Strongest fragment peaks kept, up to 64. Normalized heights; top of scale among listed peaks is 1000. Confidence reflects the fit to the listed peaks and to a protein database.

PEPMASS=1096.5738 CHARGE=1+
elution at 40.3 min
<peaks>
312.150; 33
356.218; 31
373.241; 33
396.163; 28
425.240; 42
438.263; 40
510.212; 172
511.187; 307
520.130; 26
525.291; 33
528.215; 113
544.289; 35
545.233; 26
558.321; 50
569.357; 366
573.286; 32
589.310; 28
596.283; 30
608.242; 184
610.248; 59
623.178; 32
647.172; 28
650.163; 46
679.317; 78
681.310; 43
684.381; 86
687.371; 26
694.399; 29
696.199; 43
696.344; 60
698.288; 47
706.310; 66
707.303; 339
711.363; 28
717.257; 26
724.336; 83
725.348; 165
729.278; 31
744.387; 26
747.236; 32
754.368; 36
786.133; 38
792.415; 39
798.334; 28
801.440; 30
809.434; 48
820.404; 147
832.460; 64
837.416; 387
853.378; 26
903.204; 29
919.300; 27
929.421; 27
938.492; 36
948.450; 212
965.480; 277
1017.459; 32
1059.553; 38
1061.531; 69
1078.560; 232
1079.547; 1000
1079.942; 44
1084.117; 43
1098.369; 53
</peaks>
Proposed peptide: QHFDPVIQL
Confidence: high, 99%
Lower-ranked matches: none in contention
Formula: C51H77N13O14 | Monoisotopic mass: 1095.5713 Da | Mass error: -4.4 ppm | Intensity explained: 68% | Backbone bonds with an ion: 5 of 8 | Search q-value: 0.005 | Source protein: MOB kinase activator 1B (MOB1B, Q7L9L4) | Residues: 165-173 | Neutral mass: 1095.567 Da | Stretches of unproven order: Q1-F3, P5-V6
Explained peaks: 312.150 [int(DPV)], 373.241 [y3], 425.240 [int(DPVI)], 438.263 [int(PVIQ)], 510.212 [b4-H2O], 511.187 [b4-NH3], 528.215 [b4], 569.357 [y5], 608.242 [b5-NH3], 684.381 [y6], 696.344 [a6], 707.303 [b6-NH3], 724.336 [b6], 809.434 [a7], 837.416 [b7], 948.450 [b8-NH3], 965.480 [b8], 1078.560 [parent-H2O], 1079.547 [parent-NH3]

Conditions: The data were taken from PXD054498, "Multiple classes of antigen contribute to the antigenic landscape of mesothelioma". The sample originates from Homo sapiens. Pleural effusion cells lysed; HLA class I complexes immunoprecipitated with W6/32 on Protein A resin, eluted with 10% acetic acid, filtered through a 5 kDa cutoff; Evosep One Whisper 20 SPD, timsTOF Pro 2 DDA with iRT peptides. Experimental condition: material: pleural effusion cells; clinical group: epithelioid malignant pleural mesothelioma; extract: HLA class I peptides (W6/32 immunoprecipitation). Data were acquired on peptides that had not been treated with a protease. Instrument used: Bruker Daltonics timsTOF series.